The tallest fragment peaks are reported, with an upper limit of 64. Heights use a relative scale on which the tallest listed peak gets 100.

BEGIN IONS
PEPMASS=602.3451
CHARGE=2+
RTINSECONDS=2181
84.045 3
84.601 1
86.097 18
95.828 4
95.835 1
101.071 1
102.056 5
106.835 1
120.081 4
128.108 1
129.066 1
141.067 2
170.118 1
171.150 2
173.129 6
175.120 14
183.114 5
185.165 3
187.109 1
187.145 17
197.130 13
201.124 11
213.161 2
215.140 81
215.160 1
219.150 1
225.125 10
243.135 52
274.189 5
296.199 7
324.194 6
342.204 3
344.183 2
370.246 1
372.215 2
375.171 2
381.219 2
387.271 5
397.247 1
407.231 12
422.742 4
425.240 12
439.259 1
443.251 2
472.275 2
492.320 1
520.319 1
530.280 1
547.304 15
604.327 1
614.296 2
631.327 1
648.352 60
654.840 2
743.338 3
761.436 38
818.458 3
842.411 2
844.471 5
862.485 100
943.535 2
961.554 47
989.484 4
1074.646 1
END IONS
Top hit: ELVTLTC[Carbamidomethyl]LVR
Assignment confidence: almost certain
Alternative assignments: none
Modified residues: carbamidomethylation on C7
Calculated mass: 1202.6693 Da
Precursor mass error: +5.3 ppm
Explained intensity: 84%
Measured neutral mass: 1202.676 Da
Termini: one end was not made by the enzyme
Annotation: y1 at 175.120; y2 at 274.189; y3 at 387.271; y4 at 547.304; y5 at 648.352; y6 at 761.436; y6++ at 381.219; y7 at 862.485; y8 at 961.554; y9 at 1074.646; b2 at 243.135; b3 at 342.204; b4 at 443.251; y3-NH3 at 370.246; y4-NH3 at 530.280; y5-NH3 at 631.327; y6-H2O++ at 372.215; y7-H2O at 844.471; y7-H2O++ at 422.742; y8-H2O at 943.535; y8-H2O++ at 472.275; b2-H2O at 225.125; b3-H2O at 324.194; b4-H2O at 425.240; a1 at 102.056; a2 at 215.140; internal VT-CO at 173.129; internal VT-H2O at 183.114; internal LV-CO at 185.165; internal VT at 201.124; internal LV at 213.161; internal LTC[Carbamidomethyl] at 375.171; E-H2O immonium at 84.045; L/I immonium at 86.097

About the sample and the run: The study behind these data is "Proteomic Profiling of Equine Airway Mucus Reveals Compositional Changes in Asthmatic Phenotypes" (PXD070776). Sample organism: Equus caballus. Sample details: material: airway mucus from bronchoalveolar lavage fluid; extract: Alcian Blue precipitated mucus pellet, FASP tryptic digest. The protein sample was treated with trypsin for digestion. The fragmentation method was HCD, and the measurements were made on Q Exactive HF.